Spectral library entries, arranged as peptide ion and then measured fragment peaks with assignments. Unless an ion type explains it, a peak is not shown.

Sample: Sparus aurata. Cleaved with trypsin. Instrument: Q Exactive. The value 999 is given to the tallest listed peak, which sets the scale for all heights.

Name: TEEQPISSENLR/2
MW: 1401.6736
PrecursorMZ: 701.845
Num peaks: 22
101.07 155 imm. Q
102.05 110 imm. E
175.12 131 y1
203.10 269 a2
213.09 48 b2-H2O
231.10 405 b2
342.13 54 b3-H2O
360.14 163 b3
402.24 42 y3
458.25 62 y8^2+
470.19 39 b4-H2O
488.20 66 b4
513.27 68 y4-H2O
618.32 70 y5
705.35 282 y6
818.43 94 y7
897.48 37 y8-H2O
915.48 999 y8
1026.51 46 y9-NH3
1043.54 66 y9
1172.58 47 y10
1173.58 50 y10 isotope
Assignment confidence: very high, 99%

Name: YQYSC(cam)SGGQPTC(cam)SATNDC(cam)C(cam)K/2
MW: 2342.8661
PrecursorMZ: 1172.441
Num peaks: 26
251.10 40 internal-YS
264.13 48 a2
275.10 72 b2-NH3
292.13 319 b2
307.14 72 y2
455.19 102 b3
467.17 154 y3
582.20 113 y4
696.24 144 y5
797.28 165 y6
868.32 127 y7
955.35 117 y8
1018.36 46 y18-NH3^2+
1031.38 90 b9
1115.39 89 y9
1116.39 113 y9 isotope
1216.43 67 y10
1295.47 109 y11-H2O
1296.46 164 y11-NH3
1313.48 999 y11
1424.52 97 y12-NH3
1498.55 53 y13
1555.58 112 y14
1642.61 112 y15
1802.64 51 y16
1889.68 76 y17
Assignment confidence: very high, 99%

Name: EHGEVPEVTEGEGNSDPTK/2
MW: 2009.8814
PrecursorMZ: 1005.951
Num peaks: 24
147.11 121 y1
199.11 51 internal-PT
239.11 61 a2
249.10 304 b2-H2O
267.11 387 b2
306.12 179 b3-H2O
324.13 149 b3
345.21 324 y3
425.18 68 a4
435.16 472 b4-H2O
453.17 569 b4
524.25 134 a5
534.23 261 b5-H2O
552.24 601 b5
718.33 149 y7
904.40 135 y9
996.94 92 precursor-H2O^2+
997.43 135 precursor-NH3^2+
1033.44 104 y10
1134.48 204 y11
1459.65 999 y14
1558.71 86 y15
1559.73 126 y15 isotope
1744.78 140 y17
Assignment confidence: very high, 99%

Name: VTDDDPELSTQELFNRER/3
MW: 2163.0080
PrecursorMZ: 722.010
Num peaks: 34
158.09 27 y1-NH3
171.08 29 internal-ST-H2O
173.13 217 a2
175.12 126 y1
183.11 55 b2-H2O
189.09 37 internal-ST
199.07 27 internal-TD-H2O
199.11 36 internal-PE-CO
201.12 172 b2
215.14 66 internal-EL-CO
217.08 89 internal-TD
225.12 28 internal-EL-H2O
227.10 77 internal-PE
240.10 58 internal-QE-H2O
243.13 46 internal-EL
258.11 34 internal-QE
298.14 25 b3-H2O
304.16 27 y2
332.11 31 internal-TDD
340.19 29 internal-PEL
447.13 66 internal-TDDD
596.80 25 y9^2+
640.32 78 y10^2+
696.86 118 y11^2+
704.35 24 y5-NH3
761.38 65 y12^2+
800.90 31 y13-H2O^2+
801.40 70 y13-NH3^2+
809.91 999 y13^2+
867.42 119 y14^2+
924.94 111 y15^2+
973.94 30 y16-NH3^2+
982.45 222 y16^2+
1032.97 164 y17^2+
Assignment confidence: very high, 99%

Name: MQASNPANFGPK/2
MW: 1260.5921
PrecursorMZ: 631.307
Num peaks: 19
87.06 93 imm. N
101.07 407 imm. Q
101.11 69 imm. K
104.05 759 imm. M
120.08 999 imm. F
129.10 899 y1-H2O
130.09 416 y1-NH3
147.11 959 y1
243.08 115 b2-NH3
244.16 148 y2
260.10 368 b2
283.14 69 internal-NPA
301.19 100 y3
331.14 151 b3
448.25 103 y4
730.38 434 y7
844.43 72 y8
931.46 164 y9
1002.49 313 y10
Assignment confidence: high, 90%